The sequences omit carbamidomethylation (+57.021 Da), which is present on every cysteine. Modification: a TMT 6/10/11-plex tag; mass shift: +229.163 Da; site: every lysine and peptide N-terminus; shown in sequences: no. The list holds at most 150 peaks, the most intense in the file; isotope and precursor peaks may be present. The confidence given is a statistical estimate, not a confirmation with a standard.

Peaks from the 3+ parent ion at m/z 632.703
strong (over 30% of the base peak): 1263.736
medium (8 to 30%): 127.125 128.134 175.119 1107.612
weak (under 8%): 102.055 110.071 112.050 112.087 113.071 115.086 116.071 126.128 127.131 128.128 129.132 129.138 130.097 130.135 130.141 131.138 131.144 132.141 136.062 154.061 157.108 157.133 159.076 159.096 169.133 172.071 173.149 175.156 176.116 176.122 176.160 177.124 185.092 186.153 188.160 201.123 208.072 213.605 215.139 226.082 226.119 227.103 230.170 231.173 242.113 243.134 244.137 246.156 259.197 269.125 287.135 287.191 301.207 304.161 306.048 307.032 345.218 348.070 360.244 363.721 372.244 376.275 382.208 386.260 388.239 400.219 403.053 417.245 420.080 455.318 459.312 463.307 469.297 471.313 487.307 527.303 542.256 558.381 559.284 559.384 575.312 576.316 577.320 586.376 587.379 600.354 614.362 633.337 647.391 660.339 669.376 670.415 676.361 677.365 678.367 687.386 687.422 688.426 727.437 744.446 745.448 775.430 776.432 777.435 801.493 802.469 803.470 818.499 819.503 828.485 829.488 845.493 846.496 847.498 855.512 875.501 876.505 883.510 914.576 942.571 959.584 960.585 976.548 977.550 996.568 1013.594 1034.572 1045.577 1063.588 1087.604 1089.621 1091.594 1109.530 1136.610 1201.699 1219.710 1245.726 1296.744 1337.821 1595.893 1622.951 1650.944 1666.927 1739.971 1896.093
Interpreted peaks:
102.055: imm. E
112.087: imm. R-NH3
126.128: reporter ion
127.125: reporter ion
127.131: reporter ion
128.128: reporter ion
128.134: reporter ion
129.132: reporter ion
129.138: reporter ion
130.135: reporter ion
130.141: reporter ion
131.138: reporter ion
131.144: reporter ion
132.141: reporter ion isotope
157.108: y1-H2O
175.119: y1
176.122: y1 isotope
177.124: y1 2nd isotope
230.170: intact tag
231.173: intact tag isotope
246.156: y2
301.207: b1
372.244: b2
471.313: b3
542.256: y5-NH3
559.284: y5
600.354: b4
669.376: b5-H2O
687.386: b5
855.512: a7
883.510: b7
996.568: y7-NH3
1013.594: y7
1296.744: y10
1337.821: b9
1595.893: y13
1622.951: a12
1650.944: b12
1896.093: p
Possible identities:
1) AAVESPVPKPSEAR, probability 0.90
Molecular formula: C78[13C]8H144N20[15N]2O25 | Explained intensity: 34% | Backbone bonds with an ion: 9 of 13 | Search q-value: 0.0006 | Precursor neutral mass: 1895.087 Da | Residues the ladder does not order: P6-V7, P8-K9, P10-E12

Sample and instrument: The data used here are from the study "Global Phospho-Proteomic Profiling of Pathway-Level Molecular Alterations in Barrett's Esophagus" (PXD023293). Species sampled: Homo sapiens. Sample details: material: esophageal biopsy; multiplexed: Barrett's esophagus, paired adjacent normal and non-Barrett's control biopsies. The digesting enzyme was trypsin. Which instrument? Q Exactive HF-X. These are deconvoluted peaks, so an ion of higher charge, the precursor included, can appear at its 1+ m/z.